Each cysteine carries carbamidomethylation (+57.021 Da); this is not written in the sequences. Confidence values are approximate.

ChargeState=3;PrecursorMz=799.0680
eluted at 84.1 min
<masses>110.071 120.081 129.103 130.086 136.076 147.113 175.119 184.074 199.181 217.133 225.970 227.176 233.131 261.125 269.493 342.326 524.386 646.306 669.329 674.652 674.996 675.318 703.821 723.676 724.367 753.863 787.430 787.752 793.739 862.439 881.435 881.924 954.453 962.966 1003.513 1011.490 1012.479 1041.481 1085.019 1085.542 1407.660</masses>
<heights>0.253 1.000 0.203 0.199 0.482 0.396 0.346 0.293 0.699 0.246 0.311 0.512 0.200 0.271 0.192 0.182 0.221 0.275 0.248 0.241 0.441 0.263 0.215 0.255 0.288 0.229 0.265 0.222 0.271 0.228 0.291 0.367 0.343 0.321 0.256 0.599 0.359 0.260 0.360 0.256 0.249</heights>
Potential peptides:
1. LIFPYLELDLHSFDLGMESR | strong
PTMs: none | Molecular formula: C111H167N25O32S | Mass error: -4.5 ppm | Share of listed intensity explained: 51% | Cleavages seen: 9 of 19 | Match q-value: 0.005 | Observed mass: 2394.182 Da
Peak labels:
110.071  imm. H
120.081  imm. F
136.076  imm. Y
175.119  y1
199.181  a2
227.176  b2
233.131  int(PY-CO)
261.125  int(PY)
646.306  y11++
675.318  y6-NH3
703.821  y12++
881.435  y15++
954.453  y8
962.966  y16++
1011.490  y17++
1041.481  y9
1085.019  y18++

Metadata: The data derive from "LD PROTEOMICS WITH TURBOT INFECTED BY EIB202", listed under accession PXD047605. The sample was obtained from Scophthalmus maximus. Conditions of this sample: material: liver lipid droplets; time: 48 hours post-injection; treatment: PBS injection (control). For digestion, trypsin was used. The fragmentation method was HCD, and the measurements were made on Q Exactive HF.